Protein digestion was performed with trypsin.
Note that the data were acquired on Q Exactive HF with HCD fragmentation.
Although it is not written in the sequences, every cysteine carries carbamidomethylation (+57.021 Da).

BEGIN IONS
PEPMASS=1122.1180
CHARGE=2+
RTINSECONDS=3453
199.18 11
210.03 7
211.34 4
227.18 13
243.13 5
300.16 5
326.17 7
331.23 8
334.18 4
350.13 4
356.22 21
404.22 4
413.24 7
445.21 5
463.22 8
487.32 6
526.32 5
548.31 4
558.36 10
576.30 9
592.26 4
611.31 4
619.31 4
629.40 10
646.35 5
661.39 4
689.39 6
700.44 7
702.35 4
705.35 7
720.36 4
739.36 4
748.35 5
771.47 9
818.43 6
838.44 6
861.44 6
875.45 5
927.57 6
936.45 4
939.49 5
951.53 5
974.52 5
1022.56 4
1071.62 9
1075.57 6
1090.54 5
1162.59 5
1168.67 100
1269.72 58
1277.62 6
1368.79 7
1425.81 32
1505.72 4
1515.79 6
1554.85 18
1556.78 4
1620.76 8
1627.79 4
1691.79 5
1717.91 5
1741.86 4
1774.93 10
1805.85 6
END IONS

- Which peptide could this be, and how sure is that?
  LIELGYEGVTPGSGVAAAAGVLAK [near certain]

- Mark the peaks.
  331.23: y3
487.32: y5
558.36: y6
629.40: y7
700.44: y8
771.47: y9
927.57: y11
1071.62: y13
1168.67: y14
1269.72: y15
1368.79: y16
1425.81: y17
1554.85: y18
1717.91: y19
1774.93: y20
227.18: b2
356.22: b3
526.32: b5
689.39: b6
818.43: b7
875.45: b8
974.52: b9
1075.57: b10
199.18: a2
661.39: a6
243.13: int. IE
300.16: int. ELG
334.18: int. LGY
350.13: int. GYE
413.24: int. IELG
463.22: int. ELGY

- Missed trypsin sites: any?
  Missed cleavages: none.

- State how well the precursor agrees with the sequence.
  Calculated m/z 1122.1177 implies an error of +0.2 ppm.

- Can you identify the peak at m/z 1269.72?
  Ion y15 is the peak at m/z 1269.72: the last 15 residues (TPGSGVAAAAGVLAK), charge 1+.

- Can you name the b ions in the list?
  b2, b3, b5, b6, b7, b8, b9 and b10.